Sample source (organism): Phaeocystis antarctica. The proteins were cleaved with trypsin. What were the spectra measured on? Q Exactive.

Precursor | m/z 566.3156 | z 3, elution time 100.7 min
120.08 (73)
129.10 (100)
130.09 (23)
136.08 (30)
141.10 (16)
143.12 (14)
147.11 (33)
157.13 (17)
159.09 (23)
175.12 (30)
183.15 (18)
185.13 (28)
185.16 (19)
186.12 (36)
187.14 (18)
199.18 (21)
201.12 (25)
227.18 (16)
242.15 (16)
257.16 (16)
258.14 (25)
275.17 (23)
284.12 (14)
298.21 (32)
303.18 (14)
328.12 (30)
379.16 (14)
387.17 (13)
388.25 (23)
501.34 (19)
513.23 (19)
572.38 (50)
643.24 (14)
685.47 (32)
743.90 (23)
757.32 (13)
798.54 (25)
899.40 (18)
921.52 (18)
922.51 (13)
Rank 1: GKPDDPM[Oxidation]AALIALLQK
Confidence: 0.99
Mods: oxidation on M7
Calculated mass: 1695.9229 Da
Intensity explained: 56%
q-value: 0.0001
From protein: glycine--tRNA ligase (PANT1444_LOCUS16944, A0A7S0HU55)
Taxon: Phaeocystis antarctica
Order not fixed by the main ion series: G1-K2, P3-D5, P6-M7
Peaks accounted for: 147.11 is y1, 275.17 is y2, 388.25 is y3, 501.34 is y4, 572.38 is y5, 685.47 is y6, 798.54 is y7, 186.12 is b2, 513.23 is b5, 757.32 is b7, 379.16 is b7^2, 899.40 is b9, 129.10 is y1-18, 130.09 is y1-17, 257.16 is y2-18, 258.14 is y2-17, 298.21 is int. ALI, 328.12 is int. PDD, 387.17 is int. PM[Oxidation]AA, 643.24 is int. PDDPM[Oxidation]A